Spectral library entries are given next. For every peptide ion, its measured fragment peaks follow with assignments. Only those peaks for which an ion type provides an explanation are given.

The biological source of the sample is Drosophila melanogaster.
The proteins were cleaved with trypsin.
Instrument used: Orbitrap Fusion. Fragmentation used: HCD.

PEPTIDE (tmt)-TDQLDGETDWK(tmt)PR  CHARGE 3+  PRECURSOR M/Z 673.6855
158.092 , 4 = y1-NH3
159.092 , 13 = imm(W)
175.119 , 16 = y1
230.170 , 73 = intact tag
244.093 , 7 = DQ internal
255.145 , 22 = y2-NH3
272.171 , 30 = y2
303.223 , 6 = a1
331.217 , 11 = b1
408.258 , 100 = y4++
446.244 , 64 = b2
455.318 , 5 = K(tmt)P internal
465.771 , 4 = y5++
516.295 , 19 = y6++
544.344 , 13 = WK(tmt) internal
546.308 , 7 = a3
574.303 , 46 = b3
609.327 , 59 = y8++
612.402 , 8 = y3-NH3
629.429 , 6 = y3
666.841 , 5 = y9++
667.685 , 4 = prec-H2O+++
668.020 , 6 = prec-NH3+++
687.387 , 16 = b4
723.383 , 4 = y10++
760.419 , 6 = TDWK(tmt) internal
778.900 , 8 = y11-NH3++
787.412 , 9 = y11++
798.482 , 6 = y4-NH3
802.414 , 63 = b5
815.509 , 27 = y4
844.926 , 6 = y12++
859.436 , 14 = b6
874.450 , 8 = b11++
930.536 , 7 = y5
960.483 , 8 = a7
988.478 , 17 = b7
1031.583 , 9 = y6
1204.552 , 32 = b9
1217.647 , 13 = y8
1332.673 , 13 = y9
1445.759 , 4 = y10
Match probability: 90%

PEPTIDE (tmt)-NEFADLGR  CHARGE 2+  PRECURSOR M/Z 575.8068
120.081 , 3 = imm(F)
158.093 , 13 = y1-NH3
171.113 , 1 = LG internal
175.119 , 30 = y1
187.072 , 1 = AD internal
215.114 , 13 = y2-NH3
230.170 , 25 = intact tag
232.141 , 6 = y2
316.218 , 4 = a1
328.198 , 8 = y3-NH3
334.140 , 3 = FAD internal
344.213 , 13 = b1
345.224 , 100 = y3
443.225 , 3 = y4-NH3
445.261 , 8 = a2
460.252 , 4 = y4
473.256 , 28 = b2
531.289 , 4 = y5
566.802 , 2 = prec-H2O++
567.293 , 5 = prec-NH3++
592.330 , 4 = a3
620.325 , 19 = b3
663.367 , 3 = a4
678.358 , 11 = y6
691.362 , 12 = b4
788.379 , 1 = b5-H2O
789.359 , 4 = b5-NH3
806.390 , 92 = b5
891.479 , 1 = a6
919.474 , 6 = b6
976.496 , 3 = b7
Match probability: 99%

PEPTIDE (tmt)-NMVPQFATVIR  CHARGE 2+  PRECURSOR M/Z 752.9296
120.081 , 14 = imm(F)
158.092 , 5 = y1-NH3
175.119 , 36 = y1
198.123 , 3 = PQ-CO internal
226.118 , 20 = PQ internal
230.170 , 55 = intact tag
271.176 , 9 = y2-NH3
288.203 , 7 = y2
316.218 , 11 = a1
344.212 , 50 = b1
373.186 , 12 = PQF internal
387.271 , 3 = y3
444.223 , 11 = PQFA internal
447.258 , 31 = a2
475.253 , 87 = b2
488.318 , 4 = y4
545.271 , 7 = PQFAT internal
546.326 , 21 = a3
559.356 , 5 = y5
574.321 , 93 = b3
644.340 , 5 = PQFATV internal
706.424 , 7 = y6
743.922 , 3 = prec-H2O++
744.417 , 10 = prec-NH3++
799.432 , 29 = b5
834.483 , 5 = y7
913.524 , 3 = y8-H2O
914.507 , 7 = y8-NH3
931.535 , 100 = y8
946.502 , 7 = b6
1017.537 , 6 = b7
1030.603 , 17 = y9
1100.574 , 6 = b8-H2O
1118.583 , 6 = b8
1161.643 , 16 = y10
Match probability: 99%

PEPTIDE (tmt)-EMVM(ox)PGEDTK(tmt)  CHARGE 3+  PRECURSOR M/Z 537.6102
155.082 , 12 = PG internal
187.072 , 1 = GE internal
230.171 , 16 = intact tag
245.096 , 1 = M(ox)P internal
284.125 , 13 = PGE internal
302.099 , 1 = GED internal
331.219 , 3 = a1
359.214 , 25 = b1
376.276 , 22 = y1
399.152 , 8 = PGED internal
429.233 , 4 = y6-H2O++
438.238 , 9 = y6++
459.314 , 2 = y2-H2O
462.260 , 8 = a2
477.325 , 44 = y2
490.254 , 65 = b2
516.279 , 6 = prec-CH4SO+++
561.329 , 18 = a3
571.313 , 1 = b3-H2O
574.342 , 4 = y3-H2O
589.323 , 100 = b3
592.352 , 33 = y3
672.361 , 18 = b4-CH4SO
703.385 , 5 = y4-H2O
721.396 , 14 = y4
736.360 , 24 = b4
760.407 , 5 = y5-H2O
778.418 , 20 = y5
857.461 , 3 = y6-H2O
875.471 , 21 = y6
Match probability: 99%